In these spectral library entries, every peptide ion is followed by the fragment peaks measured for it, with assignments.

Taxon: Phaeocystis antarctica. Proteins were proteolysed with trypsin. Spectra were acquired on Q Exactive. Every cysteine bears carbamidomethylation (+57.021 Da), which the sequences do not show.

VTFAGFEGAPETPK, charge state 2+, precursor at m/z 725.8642
m/z=101.071; ab=98
m/z=102.055; ab=280; id=immonium E
m/z=110.071; ab=105
m/z=115.086; ab=35
m/z=120.072; ab=31
m/z=120.081; ab=748; id=immonium F
m/z=124.039; ab=34
m/z=128.107; ab=84
m/z=129.102; ab=314; id=y1-H2O
m/z=130.050; ab=34
m/z=130.086; ab=93; id=y1-NH3
m/z=136.076; ab=184
m/z=141.066; ab=246
m/z=141.102; ab=31
m/z=143.117; ab=38
m/z=147.113; ab=165; id=y1
m/z=155.081; ab=80
m/z=157.097; ab=39
m/z=157.133; ab=28
m/z=158.092; ab=33
m/z=159.076; ab=481
m/z=159.090; ab=55
m/z=169.096; ab=37
m/z=169.133; ab=70
m/z=170.045; ab=27
m/z=171.112; ab=70
m/z=173.092; ab=69
m/z=173.128; ab=202; id=a2
m/z=175.119; ab=262
m/z=177.101; ab=39
m/z=181.096; ab=29
m/z=183.113; ab=204; id=b2-H2O
m/z=185.091; ab=32
m/z=185.128; ab=28
m/z=185.165; ab=32
m/z=187.071; ab=999
m/z=187.144; ab=152
m/z=191.118; ab=119
m/z=197.128; ab=69
m/z=199.107; ab=29
m/z=199.180; ab=87
m/z=200.139; ab=90
m/z=201.123; ab=286; id=b2
m/z=213.086; ab=99
m/z=213.160; ab=28
m/z=215.140; ab=124
m/z=219.113; ab=70
m/z=221.127; ab=115
m/z=226.155; ab=40; id=y2-H2O
m/z=227.102; ab=30
m/z=227.174; ab=75
m/z=229.118; ab=91
m/z=231.095; ab=30
m/z=241.081; ab=72
m/z=243.134; ab=74
m/z=244.165; ab=236; id=y2
m/z=249.122; ab=76
m/z=259.092; ab=92
m/z=270.108; ab=146
m/z=276.134; ab=90; id=int(FAG)
m/z=284.123; ab=67
m/z=288.117; ab=188
m/z=298.102; ab=65
m/z=300.156; ab=31
m/z=316.114; ab=294
m/z=328.147; ab=79; id=int(PET)
m/z=330.182; ab=178; id=b3-H2O
m/z=345.213; ab=33; id=y3
m/z=348.189; ab=28; id=b3
m/z=355.198; ab=29
m/z=360.198; ab=148
m/z=369.174; ab=36
m/z=383.191; ab=36
m/z=440.281; ab=217
m/z=498.223; ab=35
m/z=507.269; ab=150
m/z=512.238; ab=27
m/z=553.293; ab=32; id=y5-H2O
m/z=571.306; ab=250; id=y5
m/z=607.277; ab=31
m/z=644.325; ab=177
m/z=680.294; ab=31
m/z=699.369; ab=197; id=y7
m/z=700.364; ab=35
m/z=736.842; ab=85
m/z=772.389; ab=117
m/z=787.365; ab=71
m/z=828.411; ab=124; id=y8
m/z=843.422; ab=149
m/z=880.384; ab=29
m/z=972.464; ab=118
m/z=975.464; ab=61; id=y9
m/z=1032.502; ab=173; id=y10
m/z=1084.484; ab=29
m/z=1101.499; ab=124
m/z=1103.529; ab=103; id=y11
m/z=1230.534; ab=107
m/z=1250.590; ab=40; id=y12
m/z=1341.542; ab=29
m/z=1359.571; ab=84
Conf.: 99%

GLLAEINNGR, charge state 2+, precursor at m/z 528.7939
m/z=84.081; ab=29
m/z=86.060; ab=15
m/z=86.097; ab=999; id=immonium L/I
m/z=88.040; ab=10
m/z=92.013; ab=41
m/z=114.055; ab=19
m/z=120.081; ab=50
m/z=129.102; ab=46
m/z=136.076; ab=19
m/z=143.118; ab=294; id=a2
m/z=157.133; ab=109; id=int(LA-CO)
m/z=158.092; ab=11; id=y1-NH3
m/z=171.113; ab=209; id=b2
m/z=173.092; ab=12; id=int(AE-CO)
m/z=175.119; ab=40; id=y1
m/z=185.128; ab=78; id=int(LA)
m/z=197.128; ab=32
m/z=201.087; ab=41; id=int(AE)
m/z=202.082; ab=34
m/z=207.113; ab=14
m/z=217.081; ab=17
m/z=228.134; ab=14; id=int(IN)
m/z=232.140; ab=30; id=y2
m/z=239.175; ab=50
m/z=284.197; ab=150; id=b3
m/z=314.169; ab=10; id=int(LAE)
m/z=315.131; ab=13
m/z=329.157; ab=11; id=y3-NH3
m/z=341.182; ab=15
m/z=342.179; ab=13; id=int(INN)
m/z=346.182; ab=18; id=y3
m/z=355.234; ab=30; id=b4
m/z=443.201; ab=14; id=y4-NH3
m/z=460.224; ab=109; id=y4
m/z=559.320; ab=14
m/z=573.310; ab=205; id=y5
m/z=672.400; ab=19
m/z=684.340; ab=12; id=y6-H2O
m/z=685.336; ab=16
m/z=702.352; ab=262; id=y6
m/z=756.358; ab=14; id=y7-NH3
m/z=773.389; ab=301; id=y7
m/z=886.471; ab=68; id=y8
Conf.: 99%

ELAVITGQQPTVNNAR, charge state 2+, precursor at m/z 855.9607
m/z=129.102; ab=19
m/z=143.117; ab=85; id=int(AV-CO)
m/z=171.113; ab=34; id=int(AV)
m/z=175.119; ab=87; id=y1
m/z=185.164; ab=18
m/z=186.087; ab=24; id=int(GQ)
m/z=189.123; ab=18
m/z=197.128; ab=35
m/z=215.139; ab=226; id=a2
m/z=225.123; ab=23; id=b2-H2O
m/z=239.176; ab=28
m/z=240.097; ab=17
m/z=243.133; ab=312; id=b2
m/z=246.156; ab=35; id=y2
m/z=268.165; ab=136
m/z=284.196; ab=89; id=int(LAV)
m/z=287.134; ab=72; id=int(TGQ)
m/z=296.161; ab=233; id=b3-H2O
m/z=300.158; ab=21
m/z=304.161; ab=21
m/z=314.137; ab=21
m/z=314.171; ab=607; id=b3
m/z=314.205; ab=36; id=int(VIT)
m/z=343.171; ab=26; id=y3-NH3
m/z=356.217; ab=26
m/z=360.197; ab=38; id=y3
m/z=367.233; ab=177
m/z=385.245; ab=212; id=a4
m/z=395.228; ab=166; id=b4-H2O
m/z=413.240; ab=334; id=b4
m/z=427.257; ab=38
m/z=454.230; ab=22
m/z=474.242; ab=161; id=y4
m/z=481.301; ab=22
m/z=508.314; ab=22; id=b5-H2O
m/z=514.290; ab=23
m/z=526.324; ab=21; id=b5
m/z=548.720; ab=21
m/z=573.307; ab=23; id=y5
m/z=627.373; ab=25; id=b6
m/z=699.379; ab=24; id=y13^2
m/z=754.383; ab=78; id=y7-NH3
m/z=771.268; ab=29
m/z=771.409; ab=926; id=y7
m/z=776.412; ab=25
m/z=882.445; ab=77; id=y8-NH3
m/z=899.468; ab=236; id=y8
m/z=1004.015; ab=26
m/z=1027.537; ab=121
m/z=1067.526; ab=31; id=y10-NH3
m/z=1084.544; ab=629; id=y10
m/z=1141.564; ab=35
m/z=1168.569; ab=108; id=y11-NH3
m/z=1185.596; ab=999; id=y11
m/z=1281.641; ab=29
m/z=1298.680; ab=542; id=y12
m/z=1397.733; ab=87
m/z=1398.756; ab=36
Conf.: 99%

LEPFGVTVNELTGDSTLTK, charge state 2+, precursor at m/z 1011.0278
m/z=147.113; ab=118; id=y1
m/z=157.098; ab=45
m/z=159.092; ab=77
m/z=169.097; ab=62
m/z=173.129; ab=45
m/z=175.119; ab=215
m/z=186.088; ab=47
m/z=199.108; ab=68
m/z=201.087; ab=85
m/z=201.123; ab=56
m/z=204.135; ab=63
m/z=215.139; ab=279; id=a2
m/z=217.134; ab=630
m/z=226.119; ab=97
m/z=240.135; ab=85
m/z=242.151; ab=92
m/z=243.135; ab=231; id=b2
m/z=245.129; ab=424
m/z=248.160; ab=225; id=y2
m/z=261.157; ab=75
m/z=263.139; ab=65
m/z=266.149; ab=61
m/z=272.171; ab=494
m/z=302.151; ab=727; id=int(PFG)
m/z=318.181; ab=218
m/z=325.187; ab=63
m/z=328.169; ab=80
m/z=355.234; ab=122
m/z=361.244; ab=66; id=y3
m/z=373.225; ab=664
m/z=401.220; ab=539; id=int(PFGV)
m/z=413.180; ab=86
m/z=419.160; ab=74
m/z=461.242; ab=81
m/z=484.254; ab=266
m/z=549.327; ab=371; id=y5
m/z=550.850; ab=75
m/z=583.324; ab=88
m/z=664.346; ab=93; id=y6
m/z=721.371; ab=277; id=y7
m/z=822.421; ab=369; id=y8
m/z=845.411; ab=86
m/z=881.465; ab=171; id=y17-NH3^2
m/z=886.969; ab=329
m/z=889.965; ab=388; id=y17^2
m/z=918.971; ab=118
m/z=935.501; ab=298; id=y9
m/z=979.514; ab=322
m/z=986.577; ab=95
m/z=1057.559; ab=91
m/z=1064.537; ab=123; id=y10
m/z=1072.537; ab=97
m/z=1178.585; ab=581; id=y11
m/z=1225.598; ab=270
m/z=1230.611; ab=97
m/z=1271.724; ab=239
m/z=1277.658; ab=295; id=y12
m/z=1312.677; ab=272
m/z=1313.677; ab=274
m/z=1378.709; ab=999; id=y13
m/z=1379.686; ab=521
m/z=1477.777; ab=102; id=y14
m/z=1534.800; ab=360; id=y15
m/z=1535.785; ab=354
Conf.: 99%